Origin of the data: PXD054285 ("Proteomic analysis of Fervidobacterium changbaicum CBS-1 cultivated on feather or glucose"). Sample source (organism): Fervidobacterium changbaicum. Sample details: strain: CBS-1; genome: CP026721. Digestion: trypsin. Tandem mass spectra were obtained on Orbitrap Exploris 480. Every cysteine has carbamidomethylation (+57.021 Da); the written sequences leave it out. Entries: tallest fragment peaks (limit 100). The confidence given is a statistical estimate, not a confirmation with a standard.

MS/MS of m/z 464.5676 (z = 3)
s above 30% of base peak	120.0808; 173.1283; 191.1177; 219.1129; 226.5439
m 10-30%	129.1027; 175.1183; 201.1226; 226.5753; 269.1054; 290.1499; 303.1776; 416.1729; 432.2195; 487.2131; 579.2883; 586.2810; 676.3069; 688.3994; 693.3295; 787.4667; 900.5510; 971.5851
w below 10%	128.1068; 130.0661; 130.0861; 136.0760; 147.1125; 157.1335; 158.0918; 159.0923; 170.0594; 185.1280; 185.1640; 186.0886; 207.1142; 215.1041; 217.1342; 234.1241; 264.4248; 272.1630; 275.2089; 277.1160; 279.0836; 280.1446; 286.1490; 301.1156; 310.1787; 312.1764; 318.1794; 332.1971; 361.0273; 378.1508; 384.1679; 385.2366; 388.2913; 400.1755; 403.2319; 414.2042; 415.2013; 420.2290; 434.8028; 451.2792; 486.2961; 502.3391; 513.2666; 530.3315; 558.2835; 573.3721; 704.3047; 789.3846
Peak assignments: 175.1183 y1 +R, 303.1776 y2 +Q, 432.2195 y3 +E, 579.2883 y4 +F, 290.1499 y4(2+), 693.3295 y5 +N, 269.1054 b2 +MH, 416.1729 b3 +F, 487.2131 b4 +A, 586.2810 b5 +V, 158.0918 y1-17, 286.1490 y2-17, 414.2042 y3-18, 676.3069 y5-17, 789.3846 y6-17, 558.2835 a5, 318.1794 internal FAV, 120.0808 imm(F)
Peptide: MHFAVINFEQR, 0.99
PTMs: none; Calculated monoisotopic mass: 1390.6816 Da; Bond coverage: 9 of 10; Protein: 4-hydroxy-3-methylbut-2-enyl diphosphate reductase (ispH, A0ABX5QSK3); Residues: 464-474